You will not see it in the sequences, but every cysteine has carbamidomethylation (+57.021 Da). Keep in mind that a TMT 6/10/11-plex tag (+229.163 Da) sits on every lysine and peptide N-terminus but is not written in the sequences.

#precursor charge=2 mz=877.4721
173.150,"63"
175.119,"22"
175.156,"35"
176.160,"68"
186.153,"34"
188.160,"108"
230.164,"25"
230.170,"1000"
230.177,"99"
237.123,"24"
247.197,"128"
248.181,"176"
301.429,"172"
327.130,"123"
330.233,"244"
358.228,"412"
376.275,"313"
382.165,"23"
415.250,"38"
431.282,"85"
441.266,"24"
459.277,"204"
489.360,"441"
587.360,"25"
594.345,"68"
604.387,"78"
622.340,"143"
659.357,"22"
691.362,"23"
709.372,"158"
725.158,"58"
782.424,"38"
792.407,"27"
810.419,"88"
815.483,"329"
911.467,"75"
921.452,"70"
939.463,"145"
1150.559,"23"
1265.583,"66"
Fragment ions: 376.275 (y1 +K) | 489.360 (y2 +L) | 604.387 (y3 +N[+0.9840]) | 815.483 (y5 +PN) | 358.228 (b1 +Q) | 459.277 (b2 +T) | 622.340 (b3 +Y) | 709.372 (b4 +S) | 810.419 (b5 +T) | 939.463 (b6 +E) | 1150.559 (b8 +PN) | 1265.583 (b9 +N[+0.9840]) | 587.360 (y3-NH3) | 441.266 (b2-H2O) | 691.362 (b4-H2O) | 792.407 (b5-H2O) | 921.452 (b6-H2O) | 330.233 (a1) | 431.282 (a2) | 594.345 (a3) | 782.424 (a5) | 911.467 (a6) | 327.130 (internal PNN[+0.9840]) | 230.170 (cleaved tag)
First choice: QTYSTEPNN[+0.9840]LK (confidence 99%)
Chemical formula: C71[13C]8H126N16[15N]2O26
Calculated monoisotopic mass: 1752.9300 Da
Mass error: -0.2 ppm
Share of listed intensity explained: 79%
Bonds covered: 9 of 10
Protein match: Large ribosomal subunit protein eL28 (Rpl28, P41105)
Protein positions: 23-33
Observed mass: 1752.930 Da
Order not shown by the fragments: P7-N8

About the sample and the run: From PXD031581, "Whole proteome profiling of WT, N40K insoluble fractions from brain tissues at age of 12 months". The sample under study is from Mus musculus. Sample conditions: run type: fraction series; material: hippocampus; time: 12 months of age; extract: RIPA-insoluble fraction (8 M urea, 2% SDS); tmt mix: wild type and N40K transgenic; fraction: 32. The sample was digested using trypsin. Data were collected with HCD fragmentation on Q Exactive HF.